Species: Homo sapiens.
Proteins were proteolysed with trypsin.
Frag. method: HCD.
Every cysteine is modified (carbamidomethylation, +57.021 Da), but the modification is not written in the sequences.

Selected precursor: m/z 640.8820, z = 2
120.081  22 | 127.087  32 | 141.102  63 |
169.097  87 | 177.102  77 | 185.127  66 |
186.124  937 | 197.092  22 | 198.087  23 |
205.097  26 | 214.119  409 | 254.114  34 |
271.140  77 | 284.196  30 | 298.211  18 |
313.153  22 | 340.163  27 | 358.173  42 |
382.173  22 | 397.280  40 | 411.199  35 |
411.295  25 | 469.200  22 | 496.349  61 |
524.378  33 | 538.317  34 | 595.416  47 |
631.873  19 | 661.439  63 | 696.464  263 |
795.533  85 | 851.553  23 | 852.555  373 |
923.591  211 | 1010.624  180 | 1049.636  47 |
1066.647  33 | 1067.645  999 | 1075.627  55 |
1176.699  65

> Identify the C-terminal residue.
That is arginine (R).

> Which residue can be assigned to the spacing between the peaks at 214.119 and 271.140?
Observed difference: 57.021. Matching residue: glycine (G). Residue mass: 57.021.

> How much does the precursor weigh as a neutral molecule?
(m/z − 1.00728) × 2 = 1279.749 Da.

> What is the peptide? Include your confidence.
{"NVGSAGVTVVIVR[Label:13C(6)15N(4)]": "99%"}

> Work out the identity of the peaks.
185.127 y1
284.196 y2
397.280 y3
496.349 y4
595.416 y5
696.464 y6
795.533 y7
852.555 y8
923.591 y9
1010.624 y10
1067.645 y11
214.119 b2
271.140 b3
358.173 b4
1049.636 y11-H2O
197.092 b2-NH3
254.114 b3-NH3
340.163 b4-H2O
411.199 b5-H2O
469.200 b6-NH3
186.124 a2
631.873 precursor-H2O(2+)
411.295 int VVIV

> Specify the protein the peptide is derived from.
Phosphoserine aminotransferase (PSAT1, Q9Y617), residues 201 to 213.

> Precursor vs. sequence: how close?
The calculated m/z equals 640.8817; accordingly, the error equals +0.5 ppm.

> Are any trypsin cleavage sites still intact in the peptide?
Missed sites: 0.